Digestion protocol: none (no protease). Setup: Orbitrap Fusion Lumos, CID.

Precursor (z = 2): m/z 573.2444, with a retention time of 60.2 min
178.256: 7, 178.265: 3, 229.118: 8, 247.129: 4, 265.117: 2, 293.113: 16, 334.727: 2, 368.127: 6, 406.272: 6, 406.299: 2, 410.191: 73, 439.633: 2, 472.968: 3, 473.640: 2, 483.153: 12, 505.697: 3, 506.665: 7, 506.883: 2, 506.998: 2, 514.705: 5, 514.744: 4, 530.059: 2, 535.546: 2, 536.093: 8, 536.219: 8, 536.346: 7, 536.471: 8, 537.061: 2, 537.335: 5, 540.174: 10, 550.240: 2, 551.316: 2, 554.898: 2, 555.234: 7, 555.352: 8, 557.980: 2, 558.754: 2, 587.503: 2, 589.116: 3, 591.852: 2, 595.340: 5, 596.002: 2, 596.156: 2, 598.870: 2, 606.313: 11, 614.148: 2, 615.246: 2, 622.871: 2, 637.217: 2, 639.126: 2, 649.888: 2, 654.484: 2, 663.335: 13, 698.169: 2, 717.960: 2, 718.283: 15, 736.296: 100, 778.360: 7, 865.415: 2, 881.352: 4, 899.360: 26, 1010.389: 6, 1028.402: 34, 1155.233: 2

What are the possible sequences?
1. GM[+15.9949]YDGPVYEV (0.99)

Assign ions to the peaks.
{"247.13": "y2 +EV", "410.19": "y3 +Y", "606.31": "y5 +PV", "663.34": "y6 +G", "778.36": "y7 +D", "368.13": "b3 +GM[+15.9949]Y", "483.15": "b4 +D", "540.17": "b5 +G", "736.30": "b7 +PV", "899.36": "b8 +Y", "1028.40": "b9 +E", "229.12": "y2-H2O", "718.28": "b7-H2O", "881.35": "b8-H2O", "1010.39": "b9-H2O", "265.12": "int(YE-CO)", "293.11": "int(YE)"}

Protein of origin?
Dihydropyrimidinase-related protein 1 (CRMP1, Q14194), residues 497 to 506.

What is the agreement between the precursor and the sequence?
Theory gives m/z 573.2446; the error is then -0.4 ppm.

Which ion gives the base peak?
What appears at m/z 736.296 is b7, namely the first 7 residues (GMYDGPV), charge 1+.